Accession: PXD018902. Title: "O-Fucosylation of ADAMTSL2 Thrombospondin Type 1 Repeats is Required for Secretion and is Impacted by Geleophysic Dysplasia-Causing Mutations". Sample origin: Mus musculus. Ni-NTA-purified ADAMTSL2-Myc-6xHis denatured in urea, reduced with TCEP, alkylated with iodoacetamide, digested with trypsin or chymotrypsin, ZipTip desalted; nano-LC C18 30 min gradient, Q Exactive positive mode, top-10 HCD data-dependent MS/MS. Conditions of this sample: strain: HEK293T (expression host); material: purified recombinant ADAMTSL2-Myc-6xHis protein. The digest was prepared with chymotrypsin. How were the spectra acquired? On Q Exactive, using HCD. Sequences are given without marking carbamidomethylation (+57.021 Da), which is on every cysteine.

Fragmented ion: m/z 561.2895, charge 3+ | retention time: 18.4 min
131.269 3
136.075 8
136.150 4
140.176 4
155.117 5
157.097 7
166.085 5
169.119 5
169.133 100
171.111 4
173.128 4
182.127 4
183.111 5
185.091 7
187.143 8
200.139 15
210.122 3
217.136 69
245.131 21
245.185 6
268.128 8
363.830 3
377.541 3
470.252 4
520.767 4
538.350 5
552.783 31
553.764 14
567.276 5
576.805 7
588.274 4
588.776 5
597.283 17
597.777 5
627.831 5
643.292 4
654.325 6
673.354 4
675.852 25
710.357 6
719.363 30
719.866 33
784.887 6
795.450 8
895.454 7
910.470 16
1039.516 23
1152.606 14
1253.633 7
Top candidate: LMSPTLEDQERHLL - 0.99
Mods: none
Share of listed intensity explained: 49%
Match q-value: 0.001
From protein: Splicing factor 3B subunit 1 (Sf3b1, Q99NB9)
Residues: 539-552
Organism: Mus musculus
Neutral mass: 1680.847 Da
Residues the ladder does not order: Q9-E10, R11-H12
Explained peaks:
157.097 int. SP-CO
185.091 int. SP
217.136 a(2)
245.131 b(2)
245.185 y(2)
538.350 y(4)
576.805 y(9) 2+
675.852 y(11) 2+
710.357 y(12)-H2O 2+
719.363 y(12) 2+
719.866 y(12) 2+ isotope
784.887 y(13) 2+
795.450 y(6)
910.470 y(7)
1039.516 y(8)
1152.606 y(9)
1253.633 y(10)